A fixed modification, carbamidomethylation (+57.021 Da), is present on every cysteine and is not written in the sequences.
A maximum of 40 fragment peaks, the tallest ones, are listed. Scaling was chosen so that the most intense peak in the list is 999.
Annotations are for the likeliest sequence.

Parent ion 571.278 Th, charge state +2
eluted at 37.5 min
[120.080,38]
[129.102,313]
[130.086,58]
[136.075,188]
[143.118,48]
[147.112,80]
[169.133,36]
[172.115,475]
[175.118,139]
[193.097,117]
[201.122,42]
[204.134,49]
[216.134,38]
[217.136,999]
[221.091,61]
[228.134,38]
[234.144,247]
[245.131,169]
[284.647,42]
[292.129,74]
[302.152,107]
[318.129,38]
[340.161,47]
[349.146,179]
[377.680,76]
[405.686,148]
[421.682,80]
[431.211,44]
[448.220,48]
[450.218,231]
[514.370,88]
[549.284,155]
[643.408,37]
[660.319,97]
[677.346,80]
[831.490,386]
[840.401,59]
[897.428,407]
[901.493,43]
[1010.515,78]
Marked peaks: [(129.102, "y1-H2O+"), (130.086, "y1-NH3+"), (136.075, "imm Y"), (147.112, "y1+"), (193.097, "internal GY-CO"), (201.122, "internal VT"), (216.134, "y2-H2O+"), (217.136, "a2+"), (221.091, "internal GY"), (228.134, "internal QV"), (234.144, "y2+"), (245.131, "b2+"), (292.129, "internal YQ"), (302.152, "b3+"), (448.220, "internal GYQV"), (450.218, "y4+"), (549.284, "y5+"), (660.319, "y6-NH3+"), (677.346, "y6+"), (840.401, "y7+"), (897.428, "y8+"), (1010.515, "y9+")]
Top hit: MLGYQVTDSK
Probability: 99%
Next best: none found
PTMs: none; Calculated mass: 1140.5485 Da; Share of listed intensity explained: 65%; Backbone bonds with an ion: 8 of 9; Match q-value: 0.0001; Taxon: Mus musculus; Measured neutral mass: 1140.541 Da; Residues whose order the peaks leave open: T7-D8

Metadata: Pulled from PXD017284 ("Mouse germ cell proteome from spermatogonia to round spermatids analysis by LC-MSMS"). This one is from Mus musculus. Proteins were cut into peptides with trypsin. For these measurements the instrument was Q Exactive HF and fragmentation was done by HCD.